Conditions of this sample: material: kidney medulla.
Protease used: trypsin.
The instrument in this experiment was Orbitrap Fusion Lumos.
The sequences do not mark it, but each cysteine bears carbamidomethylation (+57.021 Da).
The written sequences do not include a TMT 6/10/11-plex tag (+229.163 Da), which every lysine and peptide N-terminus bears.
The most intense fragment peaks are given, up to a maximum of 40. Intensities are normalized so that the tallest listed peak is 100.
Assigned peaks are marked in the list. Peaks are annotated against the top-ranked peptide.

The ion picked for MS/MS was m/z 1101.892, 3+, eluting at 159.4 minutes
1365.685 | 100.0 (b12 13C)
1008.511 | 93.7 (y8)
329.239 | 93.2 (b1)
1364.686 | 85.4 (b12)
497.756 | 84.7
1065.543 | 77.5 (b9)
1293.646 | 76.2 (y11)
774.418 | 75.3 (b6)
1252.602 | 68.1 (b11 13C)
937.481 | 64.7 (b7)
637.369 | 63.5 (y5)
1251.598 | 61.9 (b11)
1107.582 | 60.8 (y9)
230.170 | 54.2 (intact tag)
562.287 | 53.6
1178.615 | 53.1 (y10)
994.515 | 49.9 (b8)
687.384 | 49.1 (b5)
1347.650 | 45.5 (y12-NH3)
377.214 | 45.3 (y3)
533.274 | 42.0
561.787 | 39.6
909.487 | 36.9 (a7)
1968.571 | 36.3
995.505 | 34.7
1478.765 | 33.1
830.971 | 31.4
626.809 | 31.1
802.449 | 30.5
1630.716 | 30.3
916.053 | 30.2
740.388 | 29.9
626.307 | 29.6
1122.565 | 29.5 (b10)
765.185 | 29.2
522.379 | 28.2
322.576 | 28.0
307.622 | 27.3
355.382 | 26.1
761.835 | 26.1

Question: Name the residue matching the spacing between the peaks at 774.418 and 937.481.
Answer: The spacing comes out at 163.063. That corresponds to tyrosine (Y), residue mass 163.063.

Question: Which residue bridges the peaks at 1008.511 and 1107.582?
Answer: Spacing 99.071 -> valine (V), residue mass 99.068.

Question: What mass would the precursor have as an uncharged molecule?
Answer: (m/z − 1.00728) × 3 = 3302.654 Da.

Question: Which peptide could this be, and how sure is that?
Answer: VPSSSSYGAGELLDFSLADAVNQEFLTTR - 99%

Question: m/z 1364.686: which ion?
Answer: That peak, m/z 1364.686, is b12: the first 12 residues (VPSSSSYGAGEL), charge 1+.

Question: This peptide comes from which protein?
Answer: Desmin (DES, A0ABI7XZW9), residues 121 to 149.

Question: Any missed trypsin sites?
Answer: Zero missed sites.